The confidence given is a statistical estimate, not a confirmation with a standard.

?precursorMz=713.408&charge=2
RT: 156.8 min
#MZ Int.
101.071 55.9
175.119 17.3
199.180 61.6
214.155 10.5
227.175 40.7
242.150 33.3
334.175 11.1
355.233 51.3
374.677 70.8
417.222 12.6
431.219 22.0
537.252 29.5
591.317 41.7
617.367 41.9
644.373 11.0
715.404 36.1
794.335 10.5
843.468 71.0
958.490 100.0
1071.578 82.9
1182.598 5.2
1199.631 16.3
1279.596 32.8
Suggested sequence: LLQLDGAAQEIVR (confidence 99%)
Modifications: none | Chemical formula: C62H108N18O20 | Theoretical neutral mass: 1424.7987 Da | Cleavages seen: 7 of 12 | From protein: Sigma factor AlgU regulatory protein MucB (mucB, Q88MY9) | Residues: 74-86 | Organism: Pseudomonas putida | Observed mass: 1424.801 Da | Order taken from the database: G6-A7, Q9-V12
Matched peaks: y1 (175.119), y5 (644.373), y6 (715.404), y8 (843.468), y9 (958.490), y10 (1071.578), y11 (1199.631), b2 (227.175), b3 (355.233), y11-NH3 (1182.598), y11-H2O++ (591.317), a2 (199.180), int. LQ-CO (214.155), int. LQ (242.150), imm Q (101.071)

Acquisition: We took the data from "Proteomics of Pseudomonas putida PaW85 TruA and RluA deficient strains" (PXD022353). This one is from Pseudomonas putida KT2440. Sample details: strain: PaW85 (KT2440 isogenic); material: whole cells; genotype: truA deletion; medium: M9 glucose + casamino acids; time: mid-log phase. Protein digestion was performed with trypsin. These spectra were measured on LTQ Orbitrap XL.